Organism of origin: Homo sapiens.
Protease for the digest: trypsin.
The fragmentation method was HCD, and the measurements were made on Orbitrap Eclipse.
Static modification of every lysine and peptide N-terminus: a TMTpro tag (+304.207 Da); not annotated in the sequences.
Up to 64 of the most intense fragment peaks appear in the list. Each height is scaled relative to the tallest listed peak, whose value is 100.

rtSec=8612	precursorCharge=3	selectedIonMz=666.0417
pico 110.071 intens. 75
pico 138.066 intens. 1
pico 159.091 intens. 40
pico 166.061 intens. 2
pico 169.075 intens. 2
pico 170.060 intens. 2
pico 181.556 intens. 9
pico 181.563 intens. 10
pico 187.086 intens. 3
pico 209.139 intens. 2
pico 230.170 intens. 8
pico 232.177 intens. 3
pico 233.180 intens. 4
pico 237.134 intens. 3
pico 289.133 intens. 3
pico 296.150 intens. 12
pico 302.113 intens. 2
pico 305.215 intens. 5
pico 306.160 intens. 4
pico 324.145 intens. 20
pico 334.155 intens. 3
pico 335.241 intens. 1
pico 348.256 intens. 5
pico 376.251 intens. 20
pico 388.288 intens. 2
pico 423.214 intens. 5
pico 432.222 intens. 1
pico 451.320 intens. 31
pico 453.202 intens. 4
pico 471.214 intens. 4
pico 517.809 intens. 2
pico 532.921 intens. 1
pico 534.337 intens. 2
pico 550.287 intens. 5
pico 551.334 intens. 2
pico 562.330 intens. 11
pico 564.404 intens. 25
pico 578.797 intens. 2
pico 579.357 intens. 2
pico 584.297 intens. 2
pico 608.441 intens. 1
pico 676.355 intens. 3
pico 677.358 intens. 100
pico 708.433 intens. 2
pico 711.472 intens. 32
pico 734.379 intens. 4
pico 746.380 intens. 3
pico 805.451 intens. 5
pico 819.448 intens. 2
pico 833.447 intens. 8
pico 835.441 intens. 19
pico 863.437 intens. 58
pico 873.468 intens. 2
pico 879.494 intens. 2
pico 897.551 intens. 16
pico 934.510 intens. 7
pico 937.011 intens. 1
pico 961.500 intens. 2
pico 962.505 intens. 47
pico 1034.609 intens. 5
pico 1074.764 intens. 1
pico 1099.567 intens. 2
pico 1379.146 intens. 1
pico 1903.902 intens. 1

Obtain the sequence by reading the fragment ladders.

Precursor m/z = 666.0417, charge = 3+, neutral mass = 1995.103 Da.

y-ion series, C-terminus onward, starting at 19.018 (water plus a proton):
y1 451.320: +432.302 = K(+304.21)
y2 564.404: +113.084 = L/I
y3 711.472: +147.068 = F
y4 897.551: +186.079 = W
y5 1034.609: +137.058 = H
From the last y ion to the whole peptide (MH+): 961.50 = residues not identified by this step

b series, N-terminal end first, starting from the mass of a proton (1.007):
b1 376.251: +375.244 = A with the terminal +304.21
b2 562.330: +186.079 = W
b3 677.358: +115.028 = D
b4 863.437: +186.079 = W
b5 962.505: +99.068 = V
b6 1099.567: +137.062 = H

The peptide matched here is AWDWVHWFLK; its mass is calculated as 1995.102 Da. The steps do not tell L from I, so the letters chosen there are not shown by the ladders.

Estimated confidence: very high
Marked peaks:
| m/z | ion |
|---|---|
| 110.071 | imm H |
| 159.091 | imm W |
| 209.139 | int VH-28 |
| 237.134 | int VH |
| 296.150 | int HW-28 |
| 302.113 | int WD |
| 305.215 | cleaved tag |
| 306.160 | int WF-28 |
| 324.145 | int HW |
| 334.155 | int WF |
| 348.256 | a1 |
| 376.251 | b1 |
| 423.214 | int WVH |
| 451.320 | y1 |
| 471.214 | int HWF |
| 517.809 | y5^2+ |
| 534.337 | a2 |
| 550.287 | b6^2+ |
| 562.330 | b2 |
| 564.404 | y2 |
| 584.297 | int HWFL |
| 677.358 | b3 |
| 711.472 | y3 |
| 835.441 | a4 |
| 863.437 | b4 |
| 897.551 | y4 |
| 934.510 | a5 |
| 962.505 | b5 |
| 1034.609 | y5 |
| 1099.567 | b6 |